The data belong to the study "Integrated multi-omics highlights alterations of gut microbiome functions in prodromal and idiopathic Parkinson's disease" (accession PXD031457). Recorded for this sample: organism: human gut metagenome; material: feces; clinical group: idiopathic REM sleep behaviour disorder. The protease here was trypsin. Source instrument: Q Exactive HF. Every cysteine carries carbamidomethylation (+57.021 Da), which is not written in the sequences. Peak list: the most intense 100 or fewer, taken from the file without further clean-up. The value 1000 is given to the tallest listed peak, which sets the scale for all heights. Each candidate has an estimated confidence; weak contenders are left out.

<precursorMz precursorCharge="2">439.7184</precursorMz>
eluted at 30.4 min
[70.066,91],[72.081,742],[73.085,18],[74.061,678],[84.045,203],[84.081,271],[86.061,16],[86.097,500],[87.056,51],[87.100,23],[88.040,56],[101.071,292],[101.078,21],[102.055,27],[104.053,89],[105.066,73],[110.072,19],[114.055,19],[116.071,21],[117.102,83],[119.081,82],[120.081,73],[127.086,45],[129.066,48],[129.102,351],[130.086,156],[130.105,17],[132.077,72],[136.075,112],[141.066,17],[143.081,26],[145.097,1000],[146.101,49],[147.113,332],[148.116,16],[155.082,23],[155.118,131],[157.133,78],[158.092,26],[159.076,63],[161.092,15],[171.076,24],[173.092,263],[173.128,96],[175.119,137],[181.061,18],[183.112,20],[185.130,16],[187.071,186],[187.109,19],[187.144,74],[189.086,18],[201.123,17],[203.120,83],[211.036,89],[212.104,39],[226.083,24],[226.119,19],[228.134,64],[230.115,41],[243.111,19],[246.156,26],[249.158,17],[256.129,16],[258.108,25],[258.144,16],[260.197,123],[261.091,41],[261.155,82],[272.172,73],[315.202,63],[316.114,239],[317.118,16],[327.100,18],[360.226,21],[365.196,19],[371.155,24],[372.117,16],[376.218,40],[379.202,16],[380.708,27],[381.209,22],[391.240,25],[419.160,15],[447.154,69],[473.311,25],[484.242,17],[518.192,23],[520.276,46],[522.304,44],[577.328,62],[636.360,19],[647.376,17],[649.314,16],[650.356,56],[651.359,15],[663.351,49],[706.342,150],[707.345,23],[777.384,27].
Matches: {"TAGEEMIK": "99%"}
Modified residues: none; Mass error: +0.8 ppm; Intensity explained: 54%; Bond coverage: 7 of 7; Precursor neutral mass: 877.422 Da; Stretches of unproven order: none
Identified fragments:
74.061 → a(1)
84.045 → imm E-H2O
84.081 → imm K-NH3
86.097 → imm L/I
87.100 → imm L/I isotope
102.055 → imm E
104.053 → imm M
129.102 → y(1)-H2O
130.086 → y(1)-NH3
130.105 → y(1)-H2O isotope
145.097 → a(2)
146.101 → a(2) isotope
147.113 → y(1)
148.116 → y(1) isotope
155.082 → b(2)-H2O
173.092 → b(2)
212.104 → b(3)-H2O
230.115 → b(3)
258.108 → internal-AGE
260.197 → y(2)
316.114 → internal-GEE
317.118 → internal-GEE isotope
391.240 → y(3)
447.154 → internal-GEEM
520.276 → y(4)
649.314 → y(5)
706.342 → y(6)
707.345 → y(6) isotope
777.384 → y(7)